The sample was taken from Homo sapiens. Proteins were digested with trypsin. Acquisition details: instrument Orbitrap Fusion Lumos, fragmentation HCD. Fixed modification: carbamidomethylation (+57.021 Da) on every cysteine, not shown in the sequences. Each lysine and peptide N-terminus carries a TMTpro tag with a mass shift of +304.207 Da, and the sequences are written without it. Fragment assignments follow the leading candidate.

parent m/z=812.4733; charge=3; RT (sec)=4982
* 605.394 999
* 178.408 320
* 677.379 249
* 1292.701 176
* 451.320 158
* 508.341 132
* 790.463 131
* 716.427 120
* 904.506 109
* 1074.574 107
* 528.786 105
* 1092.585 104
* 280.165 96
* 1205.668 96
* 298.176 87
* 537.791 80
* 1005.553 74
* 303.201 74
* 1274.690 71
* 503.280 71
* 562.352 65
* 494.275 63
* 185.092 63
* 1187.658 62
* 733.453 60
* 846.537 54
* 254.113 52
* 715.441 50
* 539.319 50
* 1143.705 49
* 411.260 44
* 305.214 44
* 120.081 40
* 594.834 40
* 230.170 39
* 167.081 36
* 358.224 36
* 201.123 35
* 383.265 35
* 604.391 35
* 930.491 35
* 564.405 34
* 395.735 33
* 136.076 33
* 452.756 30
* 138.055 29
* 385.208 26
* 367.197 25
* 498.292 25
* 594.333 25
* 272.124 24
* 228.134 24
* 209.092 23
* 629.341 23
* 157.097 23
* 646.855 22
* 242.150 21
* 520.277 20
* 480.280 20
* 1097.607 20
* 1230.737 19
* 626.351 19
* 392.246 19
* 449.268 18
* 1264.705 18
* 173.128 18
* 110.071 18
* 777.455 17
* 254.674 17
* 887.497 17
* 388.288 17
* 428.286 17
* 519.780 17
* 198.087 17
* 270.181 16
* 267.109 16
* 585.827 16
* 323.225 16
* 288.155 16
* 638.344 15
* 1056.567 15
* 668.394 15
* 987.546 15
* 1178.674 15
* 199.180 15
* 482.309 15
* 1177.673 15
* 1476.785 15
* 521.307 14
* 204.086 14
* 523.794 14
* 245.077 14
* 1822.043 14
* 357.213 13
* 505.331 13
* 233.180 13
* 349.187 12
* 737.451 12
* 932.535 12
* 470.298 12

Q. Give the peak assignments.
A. 451.320 y_1 +K, 508.341 y_2 +G, 254.674 y_2++, 605.394 y_3 +P, 303.201 y_3++, 733.453 y_4 +Q, 846.537 y_5 +L, 1143.705 y_8 +PSL, 1230.737 y_9 +S, 392.246 b_1 +S, 449.268 b_2 +G, 562.352 b_3 +L, 677.379 b_4 +D, 790.463 b_5 +L, 904.506 b_6 +N, 1005.553 b_7 +T, 1092.585 b_8 +S, 1205.668 b_9 +L, 1292.701 b_10 +S, 1476.785 b_12 +PS, 715.441 y_4-H2O, 716.427 y_4-NH3, 987.546 b_7-H2O, 1074.574 b_8-H2O, 1187.658 b_9-H2O, 1274.690 b_10-H2O, 1177.673 a_9, 1264.705 a_10, 157.097 int. SP-CO, 167.081 int. SP-H2O, 173.128 int. SL-CO, 185.092 int. SP, 201.123 int. SL, 228.134 int. LN, 242.150 int. LQ, 254.113 int. SPS-H2O, 272.124 int. SPS, 280.165 int. LSP-H2O, 288.155 int. SLS, 298.176 int. LSP, 385.208 int. SLSP, 411.260 int. PSLL, 539.319 int. PSLLQ, 305.214 cleaved tag, 1178.674 a_9 isotope

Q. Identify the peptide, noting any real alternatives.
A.
- SGLDLNTSLSPSLLQPGK (confidence 99%)